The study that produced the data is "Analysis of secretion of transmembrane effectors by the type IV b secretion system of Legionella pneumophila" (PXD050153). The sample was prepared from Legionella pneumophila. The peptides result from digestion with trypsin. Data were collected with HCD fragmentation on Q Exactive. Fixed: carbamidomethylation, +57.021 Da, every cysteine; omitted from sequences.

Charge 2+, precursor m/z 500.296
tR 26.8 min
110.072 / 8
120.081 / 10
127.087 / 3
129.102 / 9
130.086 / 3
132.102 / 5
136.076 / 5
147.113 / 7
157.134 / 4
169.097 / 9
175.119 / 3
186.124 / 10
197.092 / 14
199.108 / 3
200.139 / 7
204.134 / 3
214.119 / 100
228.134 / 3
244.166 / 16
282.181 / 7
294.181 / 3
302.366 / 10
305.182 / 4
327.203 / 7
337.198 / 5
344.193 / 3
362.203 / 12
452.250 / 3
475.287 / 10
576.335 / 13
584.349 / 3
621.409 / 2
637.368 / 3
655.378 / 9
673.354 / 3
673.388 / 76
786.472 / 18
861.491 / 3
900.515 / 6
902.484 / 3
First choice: VNLPTLGTGK
Chance of being right: 99%
Chemical formula: C44H78N12O14; Intensity explained: 76%; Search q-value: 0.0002; Taxon: Legionella pneumophila; Precursor neutral mass: 998.577 Da; Termini: one end was not made by the enzyme
Assignments:
129.102 y1-H2O
130.086 y1-NH3
147.113 y1
186.124 a2
197.092 b2-NH3
199.108 int. PT
200.139 int. NL-CO
204.134 y2
214.119 b2
228.134 int. NL
305.182 y3
327.203 b3
337.198 y7++
344.193 y4-H2O
362.203 y4
475.287 y5
576.335 y6
655.378 y7-H2O
673.388 y7
786.472 y8
900.515 y9